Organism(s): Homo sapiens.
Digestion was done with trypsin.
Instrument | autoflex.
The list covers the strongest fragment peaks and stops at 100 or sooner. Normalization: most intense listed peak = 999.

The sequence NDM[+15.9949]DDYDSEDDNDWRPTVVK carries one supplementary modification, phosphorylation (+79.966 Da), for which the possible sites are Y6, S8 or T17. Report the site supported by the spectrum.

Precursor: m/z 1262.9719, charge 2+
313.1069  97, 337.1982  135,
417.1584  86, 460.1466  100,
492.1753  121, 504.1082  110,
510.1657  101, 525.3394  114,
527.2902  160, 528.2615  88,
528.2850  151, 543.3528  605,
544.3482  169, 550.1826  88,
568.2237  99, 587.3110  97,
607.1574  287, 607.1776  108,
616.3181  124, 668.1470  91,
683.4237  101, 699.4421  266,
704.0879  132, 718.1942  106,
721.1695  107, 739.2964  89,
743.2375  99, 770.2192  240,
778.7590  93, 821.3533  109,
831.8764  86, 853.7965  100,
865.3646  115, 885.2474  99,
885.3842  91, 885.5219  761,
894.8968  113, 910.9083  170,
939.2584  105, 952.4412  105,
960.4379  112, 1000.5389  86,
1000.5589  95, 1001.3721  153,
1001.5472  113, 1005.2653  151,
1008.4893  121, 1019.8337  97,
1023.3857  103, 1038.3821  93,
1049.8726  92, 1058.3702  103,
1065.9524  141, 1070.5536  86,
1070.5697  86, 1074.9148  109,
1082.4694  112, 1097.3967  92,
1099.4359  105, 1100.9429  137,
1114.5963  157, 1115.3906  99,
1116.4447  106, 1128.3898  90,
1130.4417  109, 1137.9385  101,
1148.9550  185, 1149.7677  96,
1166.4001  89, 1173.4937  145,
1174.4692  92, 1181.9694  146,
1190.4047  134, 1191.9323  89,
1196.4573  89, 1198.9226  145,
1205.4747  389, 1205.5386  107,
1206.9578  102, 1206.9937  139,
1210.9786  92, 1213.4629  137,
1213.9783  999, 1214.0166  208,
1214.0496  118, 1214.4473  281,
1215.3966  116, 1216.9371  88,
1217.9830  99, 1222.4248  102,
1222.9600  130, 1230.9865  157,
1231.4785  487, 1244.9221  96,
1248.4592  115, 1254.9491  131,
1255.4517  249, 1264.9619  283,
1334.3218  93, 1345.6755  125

Site: S8. Peptide: NDM[+15.9949]DDYDS[+79.9663]EDDNDWRPTVVK. The signal assigned to b6 at 770.2192 and b7 at 885.2474 is compatible with S8 and not with Y6. The evidence from y5 at 543.3528, y6 at 699.4421 and y7 at 885.5219 fits S8 and not T17.

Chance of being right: 0.99
Fragment matches:
m/z 543.3528: y5
m/z 699.4421: y6
m/z 885.5219: y7
m/z 1000.5589: y8
m/z 1114.5963: y9
m/z 1074.9148: y17++
m/z 607.1574: b5
m/z 770.2192: b6
m/z 885.2474: b7
m/z 525.3394: y5-H2O
m/z 910.9083: y15-H3PO4++
m/z 1099.4359: y18-H3PO4++
m/z 1213.9783: p-H3PO4++